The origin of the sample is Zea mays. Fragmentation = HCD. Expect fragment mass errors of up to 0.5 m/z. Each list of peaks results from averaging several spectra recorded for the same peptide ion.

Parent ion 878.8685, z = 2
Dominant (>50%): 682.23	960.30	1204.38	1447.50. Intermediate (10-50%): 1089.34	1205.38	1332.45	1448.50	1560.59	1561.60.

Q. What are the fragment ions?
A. 682.23 y(6), 1447.50 y(12), 1204.38 y(10), 960.30 y(8), 1089.34 y(9), 1448.50 y(12) isotope, 1332.45 y(11), 1560.59 y(13), 1205.38 y(10) isotope, 1561.60 y(13) isotope

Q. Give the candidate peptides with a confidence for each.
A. VPLDQDEYDGGYDDR
Reliability: 0.99

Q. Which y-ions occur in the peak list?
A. y6, y8, y9, y10, y11, y12 and y13.

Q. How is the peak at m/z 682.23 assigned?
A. You are looking at y(6) at m/z 682.23, which corresponds to the last 6 residues (GGYDDR), charge 1+.